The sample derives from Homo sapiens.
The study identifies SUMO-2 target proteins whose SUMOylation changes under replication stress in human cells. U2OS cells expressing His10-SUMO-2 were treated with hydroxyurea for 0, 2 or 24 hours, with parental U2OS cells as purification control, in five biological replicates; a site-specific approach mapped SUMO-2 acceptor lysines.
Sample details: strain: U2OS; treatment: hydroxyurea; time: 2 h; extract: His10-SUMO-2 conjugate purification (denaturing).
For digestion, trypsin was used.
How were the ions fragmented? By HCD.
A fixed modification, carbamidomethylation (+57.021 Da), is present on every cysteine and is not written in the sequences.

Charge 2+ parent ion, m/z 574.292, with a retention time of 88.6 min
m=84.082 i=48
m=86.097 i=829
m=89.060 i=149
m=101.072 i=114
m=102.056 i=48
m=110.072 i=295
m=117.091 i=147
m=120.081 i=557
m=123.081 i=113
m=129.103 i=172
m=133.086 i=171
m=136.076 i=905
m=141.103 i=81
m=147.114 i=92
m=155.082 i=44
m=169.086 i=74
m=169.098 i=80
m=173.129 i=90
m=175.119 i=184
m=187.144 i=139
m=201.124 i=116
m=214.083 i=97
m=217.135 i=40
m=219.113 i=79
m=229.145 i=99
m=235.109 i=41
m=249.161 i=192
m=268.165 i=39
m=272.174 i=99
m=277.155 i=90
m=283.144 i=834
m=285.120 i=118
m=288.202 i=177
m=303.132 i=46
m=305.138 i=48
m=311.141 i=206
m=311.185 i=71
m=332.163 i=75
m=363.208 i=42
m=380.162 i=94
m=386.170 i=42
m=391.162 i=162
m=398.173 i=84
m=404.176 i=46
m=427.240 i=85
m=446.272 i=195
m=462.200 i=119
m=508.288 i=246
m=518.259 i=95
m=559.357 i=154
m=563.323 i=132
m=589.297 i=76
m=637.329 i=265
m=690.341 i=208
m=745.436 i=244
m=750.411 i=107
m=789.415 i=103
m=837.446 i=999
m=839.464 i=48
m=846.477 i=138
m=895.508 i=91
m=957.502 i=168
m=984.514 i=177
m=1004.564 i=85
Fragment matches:
175.119  y1
288.202  y2
508.288  y4
637.329  y5
750.411  y6
837.446  y7
984.514  y8
311.141  b2
398.173  b3
380.162  b3-H2O
283.144  a2
173.129  int(SL-CO)
201.124  int(SL)
235.109  int(FS)
249.161  int(YL-CO)
277.155  int(YL)
86.097  immonium L/I
102.056  immonium E
120.081  immonium F
136.076  immonium Y
Ranked matches:
* YFSLEGYLR (prob. 99%)
Calculated mass: 1146.5710 Da | Bond coverage: 7 of 8 | Species: Homo sapiens | Residues whose order the peaks leave open: G6-Y7